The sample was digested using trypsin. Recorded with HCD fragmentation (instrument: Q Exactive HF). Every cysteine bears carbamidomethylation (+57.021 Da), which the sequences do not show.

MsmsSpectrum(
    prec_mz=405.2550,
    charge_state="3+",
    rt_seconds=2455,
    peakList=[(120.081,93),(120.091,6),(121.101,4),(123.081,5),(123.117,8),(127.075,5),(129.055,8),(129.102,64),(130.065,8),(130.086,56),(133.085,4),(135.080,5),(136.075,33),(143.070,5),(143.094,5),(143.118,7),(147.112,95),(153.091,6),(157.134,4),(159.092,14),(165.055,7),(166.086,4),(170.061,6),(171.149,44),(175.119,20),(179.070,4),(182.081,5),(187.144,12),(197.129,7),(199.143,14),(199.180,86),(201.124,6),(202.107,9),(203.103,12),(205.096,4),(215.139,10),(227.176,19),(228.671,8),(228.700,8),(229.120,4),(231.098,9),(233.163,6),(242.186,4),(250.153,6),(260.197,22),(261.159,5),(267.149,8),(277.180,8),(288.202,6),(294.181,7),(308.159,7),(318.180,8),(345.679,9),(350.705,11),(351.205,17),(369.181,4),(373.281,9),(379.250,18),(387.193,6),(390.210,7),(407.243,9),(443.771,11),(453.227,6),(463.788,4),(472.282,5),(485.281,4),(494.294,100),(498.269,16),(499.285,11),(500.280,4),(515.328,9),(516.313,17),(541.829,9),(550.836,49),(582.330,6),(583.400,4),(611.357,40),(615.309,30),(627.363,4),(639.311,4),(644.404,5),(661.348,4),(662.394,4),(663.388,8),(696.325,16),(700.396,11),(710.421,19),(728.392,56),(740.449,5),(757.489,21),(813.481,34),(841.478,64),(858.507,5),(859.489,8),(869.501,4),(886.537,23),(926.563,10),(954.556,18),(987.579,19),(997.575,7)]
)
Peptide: LLTEIRDLLK
Assignment confidence: 99%
PTMs: none | Elemental formula: C55H100N14O16 | Precursor error: -0.8 ppm | Matched intensity: 51% | Bond coverage: 8 of 9 | Neutral mass: 1212.743 Da | Order taken from the database: R6-D7
Ion assignments:
y1	147.112
y2	260.197
y3	373.281
y3²⁺	187.144
y5	644.404
y6	757.489
y6²⁺	379.250
y7	886.537
y7²⁺	443.771
y8	987.579
y8²⁺	494.294
y9²⁺	550.836
b2	227.176
b7	841.478
b8	954.556
y1-H2O	129.102
y1-NH3	130.086
y2-H2O	242.186
y7-NH3	869.501
y9-H2O²⁺	541.829
a2	199.180
a7	813.481
a8	926.563
internal LT-H2O	197.129
internal DL-CO	201.124
internal TE-CO	203.103
internal LT	215.139
internal DL	229.120
internal TE	231.098
internal TEIR	500.280